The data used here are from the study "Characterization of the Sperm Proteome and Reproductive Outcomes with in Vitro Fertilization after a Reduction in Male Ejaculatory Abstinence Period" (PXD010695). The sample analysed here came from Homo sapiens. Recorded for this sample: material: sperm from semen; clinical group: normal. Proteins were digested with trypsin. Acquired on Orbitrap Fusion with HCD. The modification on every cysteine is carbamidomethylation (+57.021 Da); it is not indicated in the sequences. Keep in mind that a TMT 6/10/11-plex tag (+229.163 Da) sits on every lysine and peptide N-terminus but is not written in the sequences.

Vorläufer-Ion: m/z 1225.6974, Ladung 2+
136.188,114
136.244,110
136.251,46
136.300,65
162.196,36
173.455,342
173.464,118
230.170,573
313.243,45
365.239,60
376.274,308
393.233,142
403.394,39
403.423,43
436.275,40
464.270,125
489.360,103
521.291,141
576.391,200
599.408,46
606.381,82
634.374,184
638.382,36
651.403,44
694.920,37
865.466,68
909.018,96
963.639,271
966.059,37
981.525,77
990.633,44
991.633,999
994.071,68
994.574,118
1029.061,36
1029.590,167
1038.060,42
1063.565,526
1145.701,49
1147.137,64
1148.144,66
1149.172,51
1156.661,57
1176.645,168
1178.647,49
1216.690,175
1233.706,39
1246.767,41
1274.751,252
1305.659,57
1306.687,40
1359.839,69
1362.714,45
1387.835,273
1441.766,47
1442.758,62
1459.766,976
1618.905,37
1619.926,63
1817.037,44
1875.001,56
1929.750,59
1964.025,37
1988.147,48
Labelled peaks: 376.274 [y1 +K]; 489.360 [y2 +L]; 576.391 [y3 +S]; 865.466 [y5 +CE]; 1063.565 [y7 +PT]; 1176.645 [y8 +L]; 1362.714 [y10 +GE]; 1459.766 [y11 +P]; 1817.037 [y12 +K]; 909.018 [y12²⁺]; 994.071 [y14²⁺ +GL]; 1029.590 [y15²⁺ +A]; 393.233 [b1 +Y]; 464.270 [b2 +A]; 521.291 [b3 +G]; 634.374 [b4 +L]; 991.633 [b5 +K]; 1145.701 [b7 +PG]; 1274.751 [b8 +E]; 1387.835 [b9 +L]; 1875.001 [b13]; 981.525 [b14²⁺ +S]; 1038.060 [b15²⁺ +L]; 1441.766 [y11-H2O]; 1029.061 [b15-H2O²⁺]; 365.239 [a1]; 436.275 [a2]; 606.381 [a4]; 963.639 [a5]; 1359.839 [a9]; 1216.690 [precursor-H2O²⁺]; 599.408 [int AGLK]; 230.170 [cleaved tag]; 994.574 [y14²⁺ isotope]; 1442.758 [y11-H2O isotope]
Possible sequences:
1. YAGLKPGELPTCESLK 99%
Molecular formula: C102[13C]12H187N22[15N]3O31S | Explained intensity: 78% | Cleavages seen: 13 of 15